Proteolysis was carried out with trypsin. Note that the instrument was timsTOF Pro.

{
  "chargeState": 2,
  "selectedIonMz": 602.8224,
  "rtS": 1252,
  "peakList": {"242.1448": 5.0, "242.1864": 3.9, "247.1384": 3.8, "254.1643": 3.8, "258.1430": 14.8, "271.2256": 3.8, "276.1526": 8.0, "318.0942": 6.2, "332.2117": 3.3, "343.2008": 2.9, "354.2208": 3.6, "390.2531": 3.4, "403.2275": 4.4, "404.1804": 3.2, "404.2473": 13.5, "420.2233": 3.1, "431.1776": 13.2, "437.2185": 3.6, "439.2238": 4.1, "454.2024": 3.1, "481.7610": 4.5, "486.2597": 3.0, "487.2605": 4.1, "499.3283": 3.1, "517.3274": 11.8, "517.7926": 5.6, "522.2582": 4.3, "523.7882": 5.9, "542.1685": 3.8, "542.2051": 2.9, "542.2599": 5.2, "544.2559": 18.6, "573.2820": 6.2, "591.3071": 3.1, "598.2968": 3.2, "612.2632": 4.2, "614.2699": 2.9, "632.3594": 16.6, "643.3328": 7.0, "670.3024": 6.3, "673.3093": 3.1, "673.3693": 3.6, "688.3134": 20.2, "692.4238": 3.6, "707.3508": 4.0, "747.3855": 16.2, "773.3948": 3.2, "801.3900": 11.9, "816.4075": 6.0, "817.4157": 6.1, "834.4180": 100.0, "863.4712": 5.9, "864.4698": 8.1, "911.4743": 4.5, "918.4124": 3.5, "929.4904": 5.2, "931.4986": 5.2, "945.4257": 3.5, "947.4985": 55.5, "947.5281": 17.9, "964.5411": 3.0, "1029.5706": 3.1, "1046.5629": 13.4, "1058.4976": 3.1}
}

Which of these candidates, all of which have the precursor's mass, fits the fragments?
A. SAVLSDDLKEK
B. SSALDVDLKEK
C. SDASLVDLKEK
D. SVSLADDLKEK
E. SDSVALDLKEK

A fits best.

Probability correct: 99%
Annotation: LK internal at 242.1864, b3 at 258.1430, y2 at 276.1526, y3 at 404.2473, LSDD internal at 431.1776, y4-H2O at 499.3283, y4 at 517.3274, y9 2+ at 523.7882, b6 at 573.2820, y5 at 632.3594, b7-H2O at 670.3024, b7 at 688.3134, y6 at 747.3855, a8 at 773.3948, b8 at 801.3900, y7-H2O at 816.4075, y7-H2O isotope at 817.4157, y7 at 834.4180, b9-H2O at 911.4743, b9 at 929.4904, y8 at 947.4985, y9 at 1046.5629